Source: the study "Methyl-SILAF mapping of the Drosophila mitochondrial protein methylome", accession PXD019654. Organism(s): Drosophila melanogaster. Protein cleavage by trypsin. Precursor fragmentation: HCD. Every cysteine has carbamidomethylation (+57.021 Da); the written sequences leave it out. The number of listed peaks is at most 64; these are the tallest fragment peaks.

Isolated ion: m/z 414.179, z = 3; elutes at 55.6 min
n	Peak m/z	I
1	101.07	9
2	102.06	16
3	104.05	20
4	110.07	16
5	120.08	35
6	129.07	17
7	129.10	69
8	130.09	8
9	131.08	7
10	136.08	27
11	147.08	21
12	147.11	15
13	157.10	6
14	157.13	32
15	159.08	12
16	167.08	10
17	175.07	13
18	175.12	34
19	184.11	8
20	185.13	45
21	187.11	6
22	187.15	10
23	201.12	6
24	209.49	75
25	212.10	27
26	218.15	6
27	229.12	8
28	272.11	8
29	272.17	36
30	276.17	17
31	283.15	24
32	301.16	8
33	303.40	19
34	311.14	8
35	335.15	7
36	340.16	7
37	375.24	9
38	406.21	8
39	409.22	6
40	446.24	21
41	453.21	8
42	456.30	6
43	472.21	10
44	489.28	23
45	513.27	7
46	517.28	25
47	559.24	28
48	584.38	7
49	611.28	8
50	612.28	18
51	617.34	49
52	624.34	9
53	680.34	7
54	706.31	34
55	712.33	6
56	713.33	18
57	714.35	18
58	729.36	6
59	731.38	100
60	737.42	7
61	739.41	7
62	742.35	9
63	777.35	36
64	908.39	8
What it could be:
1. SSGTMAFSHCR (99%)
Modifications: only the fixed ones; Elemental formula: C49H77N17O17S2; Calculated monoisotopic mass: 1239.5125 Da; Matched intensity: 22%; Order not fixed by the main ion series: G3-T4
Fragment matches: {"M immonium": 104.05, "H immonium": 110.07, "F immonium": 120.08, "a2": 147.08, "b2": 175.07, "y1": 175.12, "y2": 335.15, "y3": 472.21, "y4": 559.24, "y5": 706.31, "y6": 777.35, "y7": 908.39}